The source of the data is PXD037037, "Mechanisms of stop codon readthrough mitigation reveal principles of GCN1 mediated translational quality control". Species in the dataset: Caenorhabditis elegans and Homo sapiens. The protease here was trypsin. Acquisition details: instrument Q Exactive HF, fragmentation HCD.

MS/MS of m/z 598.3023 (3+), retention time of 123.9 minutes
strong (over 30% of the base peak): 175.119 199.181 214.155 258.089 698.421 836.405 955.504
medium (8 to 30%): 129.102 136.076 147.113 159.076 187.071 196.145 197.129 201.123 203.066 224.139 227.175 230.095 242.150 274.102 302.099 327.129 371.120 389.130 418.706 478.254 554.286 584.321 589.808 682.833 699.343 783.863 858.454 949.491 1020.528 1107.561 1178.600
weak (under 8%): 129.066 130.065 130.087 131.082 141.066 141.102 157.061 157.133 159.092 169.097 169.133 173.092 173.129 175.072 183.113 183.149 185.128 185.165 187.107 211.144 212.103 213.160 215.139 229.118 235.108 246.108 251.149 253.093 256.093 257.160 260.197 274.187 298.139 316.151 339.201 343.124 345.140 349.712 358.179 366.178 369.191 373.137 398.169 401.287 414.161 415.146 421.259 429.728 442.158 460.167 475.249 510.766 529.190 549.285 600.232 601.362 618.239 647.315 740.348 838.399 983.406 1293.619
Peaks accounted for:
* 175.119 = y1 +R
* 274.187 = y2 +V
* 421.259 = y3 +F
* 584.321 = y4 +Y
* 699.343 = y5 +D
* 836.405 = y6 +H
* 418.706 = y6(2+)
* 949.491 = y7 +L
* 475.249 = y7(2+)
* 1020.528 = y8 +A
* 510.766 = y8(2+)
* 1107.561 = y9 +S
* 554.286 = y9(2+)
* 1178.600 = y10 +A
* 1293.619 = y11 +D
* 647.315 = y11(2+)
* 682.833 = y12(2+) +A
* 740.348 = y13(2+) +D
* 783.863 = y14(2+) +S
* 227.175 = b2 +LL
* 257.160 = y2-NH3
* 199.181 = a2
* 256.093 = SDA-H2O internal
* 274.102 = SDA internal
* 298.139 = LSD-H2O internal
* 302.099 = DAD internal
* 316.151 = LSD internal
* 345.140 = ADAS internal
* 366.178 = LHD internal
* 373.137 = DADA internal
* 389.130 = SDAD internal
* 136.076 = imm(Y)
Peptide: LLSDADASALHDYFVR
ID confidence: very strong
Theoretical neutral mass: 1791.8792 Da; Precursor mass error: +3.3 ppm; Intensity explained: 44%; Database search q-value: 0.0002; Precursor neutral mass: 1791.885 Da